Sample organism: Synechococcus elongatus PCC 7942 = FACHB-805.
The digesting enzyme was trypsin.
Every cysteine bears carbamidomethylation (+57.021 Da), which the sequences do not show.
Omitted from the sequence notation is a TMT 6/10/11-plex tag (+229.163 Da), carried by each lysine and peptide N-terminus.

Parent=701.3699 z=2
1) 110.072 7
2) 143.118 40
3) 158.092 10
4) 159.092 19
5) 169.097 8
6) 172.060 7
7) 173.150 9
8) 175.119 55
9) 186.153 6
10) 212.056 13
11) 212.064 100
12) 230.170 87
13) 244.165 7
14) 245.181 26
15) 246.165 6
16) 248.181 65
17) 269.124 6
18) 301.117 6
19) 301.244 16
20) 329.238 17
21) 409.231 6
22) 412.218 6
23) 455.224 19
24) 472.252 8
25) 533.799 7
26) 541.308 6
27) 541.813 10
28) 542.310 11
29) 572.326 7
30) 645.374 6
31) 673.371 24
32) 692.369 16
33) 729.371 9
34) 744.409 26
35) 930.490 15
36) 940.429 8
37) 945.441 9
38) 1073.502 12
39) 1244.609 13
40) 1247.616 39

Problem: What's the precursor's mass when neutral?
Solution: The m/z less the proton mass (1.00728), all multiplied by 2, is 1400.725 Da.

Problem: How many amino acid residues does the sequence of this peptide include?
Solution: 10 residues long.

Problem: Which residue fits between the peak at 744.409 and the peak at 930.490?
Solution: Gap: 186.081 | Match: tryptophan (W) | Residue mass: 186.079

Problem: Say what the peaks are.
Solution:
175.119  y1
472.252  y4
729.371  y6
945.441  y8
1073.502  y9
329.238  b1
673.371  b4
744.409  b5
930.490  b6
158.092  y1-NH3
455.224  y4-NH3
301.244  a1
645.374  a4
692.369  parent-H2O++
159.092  Imm-W
230.170  tag ion

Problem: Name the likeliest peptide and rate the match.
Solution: VQSEAWPAER
ID confidence: very strong

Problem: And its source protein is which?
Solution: Probable 2-phosphosulfolactate phosphatase (comB, Q31K00), residues 65 to 74.

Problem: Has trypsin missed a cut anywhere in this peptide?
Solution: No missed cleavages.

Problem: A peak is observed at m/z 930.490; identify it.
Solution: Peak m/z 930.490 -> b6: the first 6 residues (VQSEAW), charge 1+.